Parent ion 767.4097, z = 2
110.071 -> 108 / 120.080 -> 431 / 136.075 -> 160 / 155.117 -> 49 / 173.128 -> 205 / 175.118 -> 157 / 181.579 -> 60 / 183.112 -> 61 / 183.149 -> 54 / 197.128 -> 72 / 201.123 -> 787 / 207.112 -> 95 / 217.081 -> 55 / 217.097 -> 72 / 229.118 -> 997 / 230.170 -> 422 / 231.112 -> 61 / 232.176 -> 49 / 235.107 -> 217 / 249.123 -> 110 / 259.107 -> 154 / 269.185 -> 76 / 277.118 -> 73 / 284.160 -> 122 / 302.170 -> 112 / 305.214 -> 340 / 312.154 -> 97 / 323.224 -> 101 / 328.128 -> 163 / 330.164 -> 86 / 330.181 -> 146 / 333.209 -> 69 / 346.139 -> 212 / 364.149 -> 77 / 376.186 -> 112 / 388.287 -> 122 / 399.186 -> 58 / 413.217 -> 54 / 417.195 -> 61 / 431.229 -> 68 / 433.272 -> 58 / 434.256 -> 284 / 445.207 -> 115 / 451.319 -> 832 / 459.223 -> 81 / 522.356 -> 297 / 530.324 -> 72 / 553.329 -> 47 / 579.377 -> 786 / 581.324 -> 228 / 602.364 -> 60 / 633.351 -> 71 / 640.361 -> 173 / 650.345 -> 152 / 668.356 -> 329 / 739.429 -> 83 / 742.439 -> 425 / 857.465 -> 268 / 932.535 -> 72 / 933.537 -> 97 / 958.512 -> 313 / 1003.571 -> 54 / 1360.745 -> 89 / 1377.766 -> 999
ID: VEFSLTDYGAK(+304.21), probability 0.99
Calculated mass: 1532.8047 Da; Backbone bonds with an ion: 8 of 10; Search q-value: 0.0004; From protein: Collagen alpha-3(VI) chain (Col6a3, E9PWQ3); Protein's organism: Mus musculus; Residues whose order the peaks leave open: V1-E2, S4-L5
Assigned peaks:
110.071 -> 108 [none] / 120.080 -> 431 [imm. F] / 136.075 -> 160 [imm. Y] / 155.117 -> 49 [none] / 173.128 -> 205 [none] / 175.118 -> 157 [none] / 181.579 -> 60 [none] / 183.112 -> 61 [none] / 183.149 -> 54 [none] / 197.128 -> 72 [none] / 201.123 -> 787 [a2] / 207.112 -> 95 [int(FS-CO)] / 217.081 -> 55 [int(TD)] / 217.097 -> 72 [int(FS-H2O)] / 229.118 -> 997 [b2] / 230.170 -> 422 [none] / 231.112 -> 61 [none] / 232.176 -> 49 [none] / 235.107 -> 217 [int(FS)] / 249.123 -> 110 [int(EF-CO)] / 259.107 -> 154 [int(EF-H2O)] / 269.185 -> 76 [none] / 277.118 -> 73 [int(EF)] / 284.160 -> 122 [int(SLT-H2O)] / 302.170 -> 112 [int(SLT)] / 305.214 -> 340 [whole tag] / 312.154 -> 97 [int(LTD-H2O)] / 323.224 -> 101 [none] / 328.128 -> 163 [none] / 330.164 -> 86 [int(LTD)] / 330.181 -> 146 [none] / 333.209 -> 69 [none] / 346.139 -> 212 [int(EFS-H2O)] / 364.149 -> 77 [int(EFS)] / 376.186 -> 112 [b3] / 388.287 -> 122 [none] / 399.186 -> 58 [none] / 413.217 -> 54 [none] / 417.195 -> 61 [int(SLTD)] / 431.229 -> 68 [none] / 433.272 -> 58 [none] / 434.256 -> 284 [none] / 445.207 -> 115 [b4-H2O] / 451.319 -> 832 [y1] / 459.223 -> 81 [none] / 522.356 -> 297 [y2] / 530.324 -> 72 [none] / 553.329 -> 47 [none] / 579.377 -> 786 [y3] / 581.324 -> 228 [none] / 602.364 -> 60 [none] / 633.351 -> 71 [none] / 640.361 -> 173 [none] / 650.345 -> 152 [none] / 668.356 -> 329 [none] / 739.429 -> 83 [none] / 742.439 -> 425 [y4] / 857.465 -> 268 [y5] / 932.535 -> 72 [none] / 933.537 -> 97 [none] / 958.512 -> 313 [y6] / 1003.571 -> 54 [none] / 1360.745 -> 89 [none] / 1377.766 -> 999 [none]

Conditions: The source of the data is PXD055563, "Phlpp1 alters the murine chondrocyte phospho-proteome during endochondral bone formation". The biological material was derived from Mus musculus. The sample: material: chondrocytes; extract: total protein (unenriched); fraction: 10. Protease for the digest: trypsin. Instrument | Orbitrap Fusion Lumos.